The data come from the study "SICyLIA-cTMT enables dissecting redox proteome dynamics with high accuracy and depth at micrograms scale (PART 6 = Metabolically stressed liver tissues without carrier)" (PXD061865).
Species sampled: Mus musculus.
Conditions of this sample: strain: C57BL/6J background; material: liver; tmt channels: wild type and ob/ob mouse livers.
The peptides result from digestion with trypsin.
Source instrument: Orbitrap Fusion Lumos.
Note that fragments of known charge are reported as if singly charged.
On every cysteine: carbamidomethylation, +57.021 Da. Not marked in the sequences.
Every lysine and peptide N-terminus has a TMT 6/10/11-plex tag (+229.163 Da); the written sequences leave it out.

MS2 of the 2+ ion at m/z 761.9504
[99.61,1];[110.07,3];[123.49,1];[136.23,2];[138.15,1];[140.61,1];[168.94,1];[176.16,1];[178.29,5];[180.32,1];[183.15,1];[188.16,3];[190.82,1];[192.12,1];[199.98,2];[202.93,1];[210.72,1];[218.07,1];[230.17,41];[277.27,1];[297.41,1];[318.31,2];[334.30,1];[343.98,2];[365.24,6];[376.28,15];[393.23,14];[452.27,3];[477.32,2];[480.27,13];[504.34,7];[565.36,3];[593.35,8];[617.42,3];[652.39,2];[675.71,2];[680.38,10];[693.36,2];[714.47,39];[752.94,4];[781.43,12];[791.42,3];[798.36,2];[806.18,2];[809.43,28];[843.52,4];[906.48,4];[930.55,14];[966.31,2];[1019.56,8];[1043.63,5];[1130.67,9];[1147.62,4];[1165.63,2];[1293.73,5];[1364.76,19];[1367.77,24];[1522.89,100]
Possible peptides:
1. YSLSEPLQK (high)
Theoretical neutral mass: 1521.8808 Da
Error: +3.5 ppm
Share of listed intensity explained: 79%
Bond coverage: 8 of 8
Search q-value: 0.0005
From protein: Apolipoprotein B-100 (Apob, E9Q414)
Position in protein: 2367-2375
Residues the ladder does not order: none
Peak identities:
- whole tag, 230.17
- a1, 365.24
- y1, 376.28
- b1, 393.23
- a2, 452.27
- b2, 480.27
- y2, 504.34
- a3, 565.36
- b3, 593.35
- y3, 617.42
- a4, 652.39
- b4, 680.38
- y4, 714.47
- p-H2O^2+, 752.94
- a5, 781.43
- b5-H2O, 791.42
- b5, 809.43
- y5, 843.52
- b6, 906.48
- y6, 930.55
- b7, 1019.56
- y7, 1043.63
- y8, 1130.67
- b8, 1147.62
- p, 1522.89